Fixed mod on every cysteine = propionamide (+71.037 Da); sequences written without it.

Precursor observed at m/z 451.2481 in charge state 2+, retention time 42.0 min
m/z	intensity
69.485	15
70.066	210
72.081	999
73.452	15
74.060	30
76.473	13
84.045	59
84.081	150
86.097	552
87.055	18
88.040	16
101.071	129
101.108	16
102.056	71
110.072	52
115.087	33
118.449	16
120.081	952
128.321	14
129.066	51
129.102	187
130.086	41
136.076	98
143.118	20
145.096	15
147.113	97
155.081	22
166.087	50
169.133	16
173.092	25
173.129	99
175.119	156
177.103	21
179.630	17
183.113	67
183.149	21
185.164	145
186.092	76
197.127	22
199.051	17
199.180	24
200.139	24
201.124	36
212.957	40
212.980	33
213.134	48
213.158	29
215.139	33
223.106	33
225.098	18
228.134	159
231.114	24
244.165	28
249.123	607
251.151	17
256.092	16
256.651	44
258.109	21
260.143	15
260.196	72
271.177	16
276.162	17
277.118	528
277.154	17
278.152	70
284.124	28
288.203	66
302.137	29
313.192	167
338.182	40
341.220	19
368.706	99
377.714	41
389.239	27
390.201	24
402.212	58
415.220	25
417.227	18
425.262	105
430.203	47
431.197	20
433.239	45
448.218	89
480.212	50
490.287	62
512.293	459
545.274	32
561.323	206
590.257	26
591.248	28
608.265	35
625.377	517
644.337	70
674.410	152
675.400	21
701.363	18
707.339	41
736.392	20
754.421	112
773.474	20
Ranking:
1) FEISHIR: very high, 98%
Formula: C41H64N12O11
Theoretical neutral mass: 900.4818 Da
Bonds covered: 6 of 6
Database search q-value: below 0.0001
Stretches of unproven order: none
What each peak is: 120.081: imm(F), 249.123: a2, 86.097: imm(L/I), 277.118: b2, 625.377: y5, 512.293: y4, 313.192: y5(2+), 175.119: y1, 754.421: y6, 425.262: y3, 368.706: y6-18(2+), 173.129: IS-28 internal, 102.056: imm(E), 183.113: IS-18 internal, 288.203: y2, 84.045: imm(E-18), 110.072: imm(H), 256.651: y4(2+), 377.714: y6(2+), 338.182: ISH internal, 201.124: IS internal, 390.201: b3, 225.098: SH internal, 251.151: HI internal, 271.177: y2-17
Looks chimeric with: GAVIATELK (2+), giving 129.066: b2, 147.113: y1, 228.134: b3, 260.196: y2, 341.220: b4, 389.239: y3, 490.287: y4, 561.323: y5, 674.410: y6, 773.474: y7

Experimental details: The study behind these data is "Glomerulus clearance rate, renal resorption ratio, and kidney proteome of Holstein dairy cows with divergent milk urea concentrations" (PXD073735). The analysed material came from Bos taurus. Conditions of this sample: strain: German Holstein; material: kidney cortex and medulla; medium: total mixed ration, 15% crude protein. Peptides were generated by digestion with trypsin. Spectrometer: Q Exactive HF.